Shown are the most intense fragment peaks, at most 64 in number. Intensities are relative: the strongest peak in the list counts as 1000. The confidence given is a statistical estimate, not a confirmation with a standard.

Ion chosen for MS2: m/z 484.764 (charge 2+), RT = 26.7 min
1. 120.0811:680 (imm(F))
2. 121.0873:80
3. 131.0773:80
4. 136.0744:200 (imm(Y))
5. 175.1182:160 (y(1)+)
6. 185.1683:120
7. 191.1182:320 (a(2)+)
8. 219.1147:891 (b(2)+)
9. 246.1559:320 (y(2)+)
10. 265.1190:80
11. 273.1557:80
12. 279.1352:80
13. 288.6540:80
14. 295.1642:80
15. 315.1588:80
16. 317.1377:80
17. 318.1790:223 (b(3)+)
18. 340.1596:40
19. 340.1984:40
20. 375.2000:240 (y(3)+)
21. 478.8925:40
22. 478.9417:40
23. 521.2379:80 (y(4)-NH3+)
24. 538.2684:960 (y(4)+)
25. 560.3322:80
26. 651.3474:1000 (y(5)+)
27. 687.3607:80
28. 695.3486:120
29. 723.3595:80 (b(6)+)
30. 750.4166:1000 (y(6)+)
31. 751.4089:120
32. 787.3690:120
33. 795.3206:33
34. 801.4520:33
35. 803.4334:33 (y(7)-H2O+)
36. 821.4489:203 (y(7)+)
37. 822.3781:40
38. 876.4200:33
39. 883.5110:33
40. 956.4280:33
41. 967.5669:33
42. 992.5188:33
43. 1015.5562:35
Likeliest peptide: FAVLYEAR (99%)
Modified residues: none; Chemical formula: C46H69N11O12; Monoisotopic mass: 967.5127 Da; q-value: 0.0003; Species: Cicer arietinum; Order not shown by the fragments: none

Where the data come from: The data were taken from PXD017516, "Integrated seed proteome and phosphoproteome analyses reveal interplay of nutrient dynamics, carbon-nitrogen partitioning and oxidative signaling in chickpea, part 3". organism=Cicer arietinum. The protein sample was treated with trypsin for digestion. Which instrument? TripleTOF 6600.